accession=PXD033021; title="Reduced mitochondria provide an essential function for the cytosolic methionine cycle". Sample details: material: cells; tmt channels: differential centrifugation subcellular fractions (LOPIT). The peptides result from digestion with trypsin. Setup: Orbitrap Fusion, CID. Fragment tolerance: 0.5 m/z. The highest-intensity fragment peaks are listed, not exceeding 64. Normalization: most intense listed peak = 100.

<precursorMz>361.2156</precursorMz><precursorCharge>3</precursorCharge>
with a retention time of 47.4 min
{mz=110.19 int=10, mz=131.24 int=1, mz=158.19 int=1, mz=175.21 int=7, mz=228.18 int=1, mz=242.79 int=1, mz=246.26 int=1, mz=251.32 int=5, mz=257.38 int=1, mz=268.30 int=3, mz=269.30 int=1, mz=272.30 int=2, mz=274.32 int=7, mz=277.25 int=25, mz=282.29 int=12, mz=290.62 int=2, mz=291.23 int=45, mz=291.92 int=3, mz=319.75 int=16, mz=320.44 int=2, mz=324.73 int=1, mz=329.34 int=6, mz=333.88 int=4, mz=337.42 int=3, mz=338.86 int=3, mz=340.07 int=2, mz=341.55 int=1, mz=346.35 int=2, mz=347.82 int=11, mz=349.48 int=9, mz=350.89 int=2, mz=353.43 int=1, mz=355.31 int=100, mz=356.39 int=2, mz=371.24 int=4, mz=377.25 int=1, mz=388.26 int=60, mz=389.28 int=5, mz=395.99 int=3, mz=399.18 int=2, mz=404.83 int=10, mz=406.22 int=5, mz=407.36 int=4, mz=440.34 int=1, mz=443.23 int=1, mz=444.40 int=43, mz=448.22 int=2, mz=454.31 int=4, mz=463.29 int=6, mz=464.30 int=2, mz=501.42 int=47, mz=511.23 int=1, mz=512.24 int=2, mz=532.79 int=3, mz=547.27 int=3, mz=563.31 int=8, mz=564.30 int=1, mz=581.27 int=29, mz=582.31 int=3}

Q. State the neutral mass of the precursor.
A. The expression (m/z − 1.00728) × 3 evaluates to 1080.625 Da.

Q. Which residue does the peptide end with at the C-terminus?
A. R, that is, arginine.

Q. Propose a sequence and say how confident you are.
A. (tmt)-VDHLNVR
Match probability: 99%

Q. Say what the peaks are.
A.
* 355.31 = p-H2O^3
* 388.26 = y3
* 501.42 = y4
* 291.23 = b3^2
* 444.40 = b2
* 581.27 = b3
* 319.75 = y5^2
* 282.29 = b3-H2O^2
* 347.82 = b4^2
* 110.19 = immonium H
* 404.83 = b5^2
* 563.31 = b3-H2O
* 274.32 = y2
* 175.21 = y1
* 329.34 = b1
* 251.32 = y4^2
* 389.28 = y3 M+1
* 371.24 = y3-NH3
* 454.31 = b6^2
* 582.31 = b3 M+1
* 564.30 = b3-H2O M+1

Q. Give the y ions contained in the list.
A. y1, y2, y3, y4 and y5.

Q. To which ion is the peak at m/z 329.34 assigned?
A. For m/z 329.34, the assignment is b1: the first residue (V), charge 1+.